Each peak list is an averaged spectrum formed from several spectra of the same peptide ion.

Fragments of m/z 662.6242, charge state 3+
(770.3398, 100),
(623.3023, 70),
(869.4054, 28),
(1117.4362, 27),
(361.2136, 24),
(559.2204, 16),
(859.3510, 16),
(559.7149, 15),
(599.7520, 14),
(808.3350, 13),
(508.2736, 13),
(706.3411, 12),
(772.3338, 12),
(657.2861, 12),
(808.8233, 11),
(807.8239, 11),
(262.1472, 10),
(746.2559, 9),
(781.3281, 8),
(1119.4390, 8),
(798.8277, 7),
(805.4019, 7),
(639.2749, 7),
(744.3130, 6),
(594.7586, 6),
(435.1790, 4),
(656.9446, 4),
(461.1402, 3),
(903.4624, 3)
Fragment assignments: 262.1472 -> y2, 361.2136 -> y3, 461.1402 -> SDEE internal, 508.2736 -> y4, 559.2204 -> b11 2+, 559.7149 -> b11 2+ M+1, 599.7520 -> b12-H2O 2+, 623.3023 -> y5, 639.2749 -> b7-H2O, 656.9446 -> precursor-NH3 3+, 657.2861 -> b7, 706.3411 -> y6-CH4SO, 744.3130 -> b8, 770.3398 -> y6, 798.8277 -> y14-H2O 2+, 805.4019 -> y7-CH4SO, 807.8239 -> y14 2+, 808.3350 -> y14 2+ M+1, 808.8233 -> y14 2+ M+2, 859.3510 -> b9, 869.4054 -> y7, 1117.4362 -> b11
First choice: ADGKPGMSDEEVM[+15.9949]DFVSR 0.99
Mods: oxidation on M13 | Elemental formula: C81H128N22O32S2 | Monoisotopic mass: 1984.8506 Da | Share of listed intensity explained: 89% | Bonds covered: 10 of 17

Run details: Organism: Zea mays. Ions fragmented via CID.